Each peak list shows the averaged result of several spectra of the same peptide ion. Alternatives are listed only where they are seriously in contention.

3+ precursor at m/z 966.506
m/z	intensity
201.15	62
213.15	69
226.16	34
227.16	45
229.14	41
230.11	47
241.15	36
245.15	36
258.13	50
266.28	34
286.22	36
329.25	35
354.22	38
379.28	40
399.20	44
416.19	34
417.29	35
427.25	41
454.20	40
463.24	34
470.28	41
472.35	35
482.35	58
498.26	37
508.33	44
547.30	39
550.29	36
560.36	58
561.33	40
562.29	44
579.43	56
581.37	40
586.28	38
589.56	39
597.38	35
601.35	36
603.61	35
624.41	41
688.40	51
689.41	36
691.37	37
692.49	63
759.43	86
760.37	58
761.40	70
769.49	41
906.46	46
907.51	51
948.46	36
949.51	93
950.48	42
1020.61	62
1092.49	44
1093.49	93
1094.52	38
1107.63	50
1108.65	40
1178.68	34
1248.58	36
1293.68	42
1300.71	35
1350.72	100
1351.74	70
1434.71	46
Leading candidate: SVN[Deamidated]DVKADEQIL[Label:13C(6)]DIGDASAQELAEIL[Label:13C(6)]K, secure
Backbone bonds with an ion: 14 of 26; Species: Escherichia coli; Order not shown by the fragments: S1-A7, D8-Q10, I11-D13, Q20-E21, L26-K27
Annotated peaks: y2 at 266.28 | y3 at 379.28 | y4 at 508.33 | y5 at 579.43 | y6 at 692.49 | y8 at 949.51 | y9 at 1020.61 | y10 at 1107.63 | y11 at 1178.68 | y12 at 1293.68 | y13 at 1350.72 | y17++ at 906.46 | y20++ at 1092.49 | b13 at 1434.71 | b4-H2O at 399.20 | b5-H2O at 498.26 | y8 M+1 at 950.48 | y10 M+1 at 1108.65 | y13 M+1 at 1351.74

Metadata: Organism of origin: Escherichia coli. Method used for fragmentation: HCD. Fragment m/z values are accurate only to about 0.5.